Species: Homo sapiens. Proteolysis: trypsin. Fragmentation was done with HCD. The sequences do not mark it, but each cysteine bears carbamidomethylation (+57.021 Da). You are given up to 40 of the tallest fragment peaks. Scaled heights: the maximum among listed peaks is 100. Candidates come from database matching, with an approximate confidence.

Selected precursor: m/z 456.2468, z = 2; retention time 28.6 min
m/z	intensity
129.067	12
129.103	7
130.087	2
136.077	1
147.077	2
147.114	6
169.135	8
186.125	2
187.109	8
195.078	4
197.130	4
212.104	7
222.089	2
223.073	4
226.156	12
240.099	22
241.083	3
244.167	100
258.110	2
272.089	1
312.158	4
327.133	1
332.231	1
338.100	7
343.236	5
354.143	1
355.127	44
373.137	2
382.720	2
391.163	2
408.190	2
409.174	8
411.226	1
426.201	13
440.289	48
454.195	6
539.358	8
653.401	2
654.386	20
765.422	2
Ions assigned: y1 +K (147.114), y2 +P (244.167), y3 +V (343.236), y4 +P (440.289), y5 +V (539.358), y6 +N[Deamidated] (654.386), b2 +EQ (258.110), b3 +N[Deamidated] (373.137), y1-H2O (129.103), y1-NH3 (130.087), y2-H2O (226.156), y7-NH3 (765.422), b2-H2O (240.099), b2-NH3 (241.083), b3-H2O (355.127), b4-H2O (454.195), internal VP-CO (169.135), internal VP (197.130), internal N[Deamidated]VP (312.158), internal N[Deamidated]VPV (411.226)
Best match: EQN[Deamidated]VPVPK 99%
Molecular formula: C40H66N10O14 | Theoretical neutral mass: 910.4760 Da | Precursor error: +3.3 ppm | Intensity explained: 79% | Backbone bonds with an ion: 6 of 7 | Order taken from the database: E1-Q2